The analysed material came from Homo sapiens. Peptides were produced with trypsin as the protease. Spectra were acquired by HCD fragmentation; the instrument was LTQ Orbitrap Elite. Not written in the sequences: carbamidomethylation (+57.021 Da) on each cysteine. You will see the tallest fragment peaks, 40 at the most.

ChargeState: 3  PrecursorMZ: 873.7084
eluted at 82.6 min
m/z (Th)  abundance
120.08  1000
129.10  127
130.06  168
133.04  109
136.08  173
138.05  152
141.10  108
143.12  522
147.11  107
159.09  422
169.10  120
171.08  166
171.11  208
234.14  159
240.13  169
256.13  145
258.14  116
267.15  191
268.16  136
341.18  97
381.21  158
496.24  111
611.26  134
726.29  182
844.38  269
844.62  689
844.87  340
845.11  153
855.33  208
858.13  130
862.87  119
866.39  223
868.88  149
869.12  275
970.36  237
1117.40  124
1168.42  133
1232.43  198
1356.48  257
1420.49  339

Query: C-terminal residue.
K, that is, lysine.

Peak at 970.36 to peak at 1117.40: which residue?
The residue mass of methionine (M) with oxidation is 147.04, which matches the gap of 147.04.

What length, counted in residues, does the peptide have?
26 residues long.

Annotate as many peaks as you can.
y1+ +K (147.11), y2+ +S (234.14), y3+ +F (381.21), y4+ +D (496.24), y5+ +D (611.26), y6+ +D (726.29), y7+ +E (855.33), y8+ +D (970.36), y9+ +M[+15.9949] (1117.40), y10+ +D (1232.43), y12+ +GM (1420.49), b2+ +GI (171.11), b3+ +S (258.14), y1-H2O+ (129.10), y10-CH4SO+ (1168.42), y12-CH4SO+ (1356.48), b3-H2O+ (240.13), b4-H2O+ (341.18), a2+ (143.12), internal PA-CO (141.10), internal PA (169.10), internal ASP (256.13), imm(F) (120.08)

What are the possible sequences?
1) GISTSAASPAVGTVGMDM[+15.9949]DEDDDFSK: very high, 98%

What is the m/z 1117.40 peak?
m/z 1117.40 is y9+: the last 9 residues (MDEDDDFSK), charge 1+.